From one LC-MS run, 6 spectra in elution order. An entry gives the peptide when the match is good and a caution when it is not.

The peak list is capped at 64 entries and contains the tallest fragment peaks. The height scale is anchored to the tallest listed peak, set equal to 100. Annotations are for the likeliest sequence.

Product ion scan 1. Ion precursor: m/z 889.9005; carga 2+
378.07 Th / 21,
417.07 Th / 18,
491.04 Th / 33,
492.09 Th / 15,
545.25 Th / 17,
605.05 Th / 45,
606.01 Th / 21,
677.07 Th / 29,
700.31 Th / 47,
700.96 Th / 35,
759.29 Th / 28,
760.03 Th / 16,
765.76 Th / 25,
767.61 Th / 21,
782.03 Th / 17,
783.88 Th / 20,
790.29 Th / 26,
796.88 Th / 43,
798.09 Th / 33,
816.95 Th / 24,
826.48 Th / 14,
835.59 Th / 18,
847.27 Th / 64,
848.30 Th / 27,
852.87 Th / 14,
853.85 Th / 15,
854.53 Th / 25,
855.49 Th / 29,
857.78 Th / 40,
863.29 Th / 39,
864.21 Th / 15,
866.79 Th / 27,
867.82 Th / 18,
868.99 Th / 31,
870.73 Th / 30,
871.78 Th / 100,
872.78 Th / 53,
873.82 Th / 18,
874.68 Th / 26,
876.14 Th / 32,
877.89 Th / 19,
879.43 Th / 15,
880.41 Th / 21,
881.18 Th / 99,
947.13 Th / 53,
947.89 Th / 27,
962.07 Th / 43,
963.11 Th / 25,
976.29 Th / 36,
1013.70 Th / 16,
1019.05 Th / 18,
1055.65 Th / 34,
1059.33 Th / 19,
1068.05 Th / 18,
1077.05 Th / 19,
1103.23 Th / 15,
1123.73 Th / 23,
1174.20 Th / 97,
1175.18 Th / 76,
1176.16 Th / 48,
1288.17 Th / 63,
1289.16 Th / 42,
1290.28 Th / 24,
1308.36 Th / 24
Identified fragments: 417.07 (y3), 677.07 (y5), 790.29 (y6), 847.27 (y7), 962.07 (y8), 1077.05 (y9), 1174.20 (y10), 1288.17 (y11), 700.96 (y12++), 765.76 (y13++), 378.07 (b3), 491.04 (b4), 605.05 (b5), 816.95 (b7), 1059.33 (y9-H2O), 606.01 (b5 iso1), 848.30 (y7 iso1), 963.11 (y8 iso1), 1175.18 (y10 iso1), 1289.16 (y11 iso1)
Peptide candidates:
* TM[Oxidation]EINPDN[Deamidated]GIMEELR | 98%
PTMs: oxidation on M2 and deamidation on N8
Elemental formula: C72H119N19O29S2

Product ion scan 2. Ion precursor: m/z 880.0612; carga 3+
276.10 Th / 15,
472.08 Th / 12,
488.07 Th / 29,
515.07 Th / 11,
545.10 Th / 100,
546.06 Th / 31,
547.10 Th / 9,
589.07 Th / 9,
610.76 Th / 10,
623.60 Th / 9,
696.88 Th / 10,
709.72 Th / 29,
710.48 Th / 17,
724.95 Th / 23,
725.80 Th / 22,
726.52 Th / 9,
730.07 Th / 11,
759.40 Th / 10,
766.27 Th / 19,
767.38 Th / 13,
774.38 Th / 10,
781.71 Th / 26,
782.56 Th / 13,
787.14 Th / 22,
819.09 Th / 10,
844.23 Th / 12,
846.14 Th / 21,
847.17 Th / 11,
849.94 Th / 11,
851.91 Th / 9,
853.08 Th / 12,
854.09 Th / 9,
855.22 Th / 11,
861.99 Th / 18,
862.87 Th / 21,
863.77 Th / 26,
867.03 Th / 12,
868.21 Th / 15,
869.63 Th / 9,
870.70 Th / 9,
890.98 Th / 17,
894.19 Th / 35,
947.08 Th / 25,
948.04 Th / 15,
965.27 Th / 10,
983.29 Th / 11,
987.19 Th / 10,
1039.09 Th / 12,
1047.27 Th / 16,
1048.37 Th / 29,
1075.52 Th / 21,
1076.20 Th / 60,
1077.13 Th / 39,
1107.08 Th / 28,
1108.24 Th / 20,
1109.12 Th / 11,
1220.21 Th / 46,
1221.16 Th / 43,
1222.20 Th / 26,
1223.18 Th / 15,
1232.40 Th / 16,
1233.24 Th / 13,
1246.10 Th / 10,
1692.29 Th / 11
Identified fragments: 276.10 (y2), 545.10 (y5), 730.07 (y7), 787.14 (y8), 947.08 (y9), 1076.20 (y10), 623.60 (y12++), 709.72 (y14++), 766.27 (y15++), 1220.21 (b11), 610.76 (b11++), 696.88 (b13++), 781.71 (b15++), 846.14 (b16++), 983.29 (b19++), 1047.27 (b20++), 1232.40 (b24++), 488.07 (y4 or b5), 546.06 (y5 iso1), 948.04 (y9 iso1), 1077.13 (y10 iso1), 1221.16 (b11 iso1)
Peptide candidates:
* LPGYGMC[Carbamidomethyl]TNIIN[Deamidated]GGLEC[Carbamidomethyl]GGQGPDTR | 85%
* something unlisted | 15%
PTMs: carbamidomethylation on C7, deamidation on N12 and carbamidomethylation on C17
Elemental formula: C108H172N32O39S3

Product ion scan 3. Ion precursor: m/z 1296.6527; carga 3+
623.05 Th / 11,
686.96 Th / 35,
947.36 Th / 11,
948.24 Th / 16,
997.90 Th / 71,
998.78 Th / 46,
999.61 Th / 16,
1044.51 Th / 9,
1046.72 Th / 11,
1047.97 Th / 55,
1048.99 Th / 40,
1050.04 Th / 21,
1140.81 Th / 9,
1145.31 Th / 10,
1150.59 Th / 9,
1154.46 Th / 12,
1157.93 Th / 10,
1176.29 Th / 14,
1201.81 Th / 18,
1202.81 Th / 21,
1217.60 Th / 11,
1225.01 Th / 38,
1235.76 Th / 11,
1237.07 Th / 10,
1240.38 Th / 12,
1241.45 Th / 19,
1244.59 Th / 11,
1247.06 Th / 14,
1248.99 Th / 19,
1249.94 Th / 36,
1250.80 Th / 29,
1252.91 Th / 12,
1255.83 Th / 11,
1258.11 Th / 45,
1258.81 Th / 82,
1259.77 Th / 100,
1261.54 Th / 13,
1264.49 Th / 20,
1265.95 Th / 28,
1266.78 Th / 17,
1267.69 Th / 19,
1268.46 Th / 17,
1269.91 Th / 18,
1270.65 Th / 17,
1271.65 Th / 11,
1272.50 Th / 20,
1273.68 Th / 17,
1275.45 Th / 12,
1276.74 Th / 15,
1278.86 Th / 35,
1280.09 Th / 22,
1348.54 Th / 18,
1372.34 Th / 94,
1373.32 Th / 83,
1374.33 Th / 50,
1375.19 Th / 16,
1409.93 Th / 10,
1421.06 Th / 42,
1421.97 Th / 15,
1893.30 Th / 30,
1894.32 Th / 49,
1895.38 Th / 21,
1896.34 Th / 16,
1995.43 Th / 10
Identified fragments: 1995.43 (y18), 1047.97 (y19++), 1225.01 (y33+++), 1269.91 (b12), 1258.81 (b23++), 1421.06 (b26++), 1252.91 (b12-NH3), 1249.94 (b23-H2O++), 1894.32 (y34++ or b17)
Peptide candidates:
* TDPNQNTGTVIQHC[Carbamidomethyl]DIVPSPDLIPVQPQFPSFLGR | 90%
PTMs: carbamidomethylation on C14
Elemental formula: C172H267N47O54S

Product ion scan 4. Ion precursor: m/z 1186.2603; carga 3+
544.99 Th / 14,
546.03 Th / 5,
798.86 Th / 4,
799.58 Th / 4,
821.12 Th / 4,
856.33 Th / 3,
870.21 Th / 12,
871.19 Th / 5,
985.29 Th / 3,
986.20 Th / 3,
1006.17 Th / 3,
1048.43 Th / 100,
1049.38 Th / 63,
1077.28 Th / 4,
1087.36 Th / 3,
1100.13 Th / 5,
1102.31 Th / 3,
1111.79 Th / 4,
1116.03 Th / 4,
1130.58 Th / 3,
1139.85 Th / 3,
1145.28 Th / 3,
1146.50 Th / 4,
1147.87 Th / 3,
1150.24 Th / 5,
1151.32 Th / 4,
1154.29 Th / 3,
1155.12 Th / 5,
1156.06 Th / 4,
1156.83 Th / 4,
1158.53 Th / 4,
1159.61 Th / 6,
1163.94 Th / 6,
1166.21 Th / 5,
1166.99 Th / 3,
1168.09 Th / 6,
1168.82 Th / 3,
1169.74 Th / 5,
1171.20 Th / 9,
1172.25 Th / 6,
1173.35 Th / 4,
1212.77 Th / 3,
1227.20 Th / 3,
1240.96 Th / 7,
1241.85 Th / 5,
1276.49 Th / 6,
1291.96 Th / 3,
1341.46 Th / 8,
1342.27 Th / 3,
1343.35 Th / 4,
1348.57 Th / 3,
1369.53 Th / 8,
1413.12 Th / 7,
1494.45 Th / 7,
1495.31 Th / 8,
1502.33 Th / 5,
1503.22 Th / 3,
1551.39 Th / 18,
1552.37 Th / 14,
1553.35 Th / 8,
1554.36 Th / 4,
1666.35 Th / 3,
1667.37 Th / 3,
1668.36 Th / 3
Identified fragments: 1168.82 (y21++), 1494.45 (y28++)
Peptide candidates:
* LITELYSGEAGSYQFWDPSKLPVLGECNIGAAK | 65%
* something unlisted | 35%

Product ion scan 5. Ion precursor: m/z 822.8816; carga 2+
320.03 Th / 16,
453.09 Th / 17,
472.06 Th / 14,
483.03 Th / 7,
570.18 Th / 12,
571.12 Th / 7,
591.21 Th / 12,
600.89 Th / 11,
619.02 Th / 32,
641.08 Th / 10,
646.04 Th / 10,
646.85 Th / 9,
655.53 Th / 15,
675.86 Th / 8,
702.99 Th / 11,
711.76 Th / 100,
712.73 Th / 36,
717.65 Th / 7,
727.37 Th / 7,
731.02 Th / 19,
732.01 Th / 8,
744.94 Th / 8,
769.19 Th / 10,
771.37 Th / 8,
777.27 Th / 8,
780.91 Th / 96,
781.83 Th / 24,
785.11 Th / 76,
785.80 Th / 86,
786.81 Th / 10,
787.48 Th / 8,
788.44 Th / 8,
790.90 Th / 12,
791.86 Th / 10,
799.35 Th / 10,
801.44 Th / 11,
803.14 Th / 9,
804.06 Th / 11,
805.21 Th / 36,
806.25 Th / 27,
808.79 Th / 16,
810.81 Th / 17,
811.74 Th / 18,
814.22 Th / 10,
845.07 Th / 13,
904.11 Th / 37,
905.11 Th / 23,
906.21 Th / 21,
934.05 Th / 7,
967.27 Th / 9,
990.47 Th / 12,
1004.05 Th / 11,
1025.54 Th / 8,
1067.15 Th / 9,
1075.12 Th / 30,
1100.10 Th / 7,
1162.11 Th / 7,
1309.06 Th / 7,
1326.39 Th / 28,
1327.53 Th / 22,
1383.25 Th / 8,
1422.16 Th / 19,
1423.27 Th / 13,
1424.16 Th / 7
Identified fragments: 483.03 (y4), 570.18 (y5), 641.08 (y6), 675.86 (b6), 805.21 (b7), 1004.05 (b9), 1075.12 (b10), 1162.11 (b11)
Peptide candidates:
* LFN[Deamidated]GNEEQAASFLFG | 65%
* LFNGN[Deamidated]EEQAASFLFG | 20%
* something unlisted | 15%

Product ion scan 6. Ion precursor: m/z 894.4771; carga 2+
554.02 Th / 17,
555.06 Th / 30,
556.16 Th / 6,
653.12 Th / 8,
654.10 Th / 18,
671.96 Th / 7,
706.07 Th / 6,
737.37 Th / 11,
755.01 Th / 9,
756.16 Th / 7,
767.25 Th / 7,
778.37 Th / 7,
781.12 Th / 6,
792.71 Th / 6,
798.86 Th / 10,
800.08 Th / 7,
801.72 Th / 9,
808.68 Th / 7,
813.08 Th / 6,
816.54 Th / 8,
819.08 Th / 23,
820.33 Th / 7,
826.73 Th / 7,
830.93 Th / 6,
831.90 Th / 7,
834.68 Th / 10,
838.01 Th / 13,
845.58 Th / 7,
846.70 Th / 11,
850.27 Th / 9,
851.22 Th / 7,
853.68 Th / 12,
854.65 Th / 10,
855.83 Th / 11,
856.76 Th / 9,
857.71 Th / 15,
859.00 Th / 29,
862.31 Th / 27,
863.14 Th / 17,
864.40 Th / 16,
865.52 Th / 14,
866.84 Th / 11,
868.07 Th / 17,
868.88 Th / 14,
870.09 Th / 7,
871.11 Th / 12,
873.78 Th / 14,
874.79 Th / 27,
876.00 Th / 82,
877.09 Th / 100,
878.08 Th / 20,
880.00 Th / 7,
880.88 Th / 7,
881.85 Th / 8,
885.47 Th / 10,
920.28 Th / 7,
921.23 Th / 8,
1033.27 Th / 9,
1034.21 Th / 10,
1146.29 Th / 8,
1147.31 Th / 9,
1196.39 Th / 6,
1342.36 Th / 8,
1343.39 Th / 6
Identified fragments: 671.96 (y12++), 808.68 (y15++), 737.37 (b8-H2O), 885.47 (parent-H2O++)
Peptide candidates:
* N[Deamidated]GESGPVLLDVLEGFLK | 35%
* LISMHFSGC[Carbamidomethyl]VKRGAPK | 5%
* something unlisted | 60%

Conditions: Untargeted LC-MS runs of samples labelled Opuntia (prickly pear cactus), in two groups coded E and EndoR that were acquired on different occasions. Digest: trypsin. Fragmented using CID. Low-resolution MS/MS; allow 0.5 m/z on fragment masses.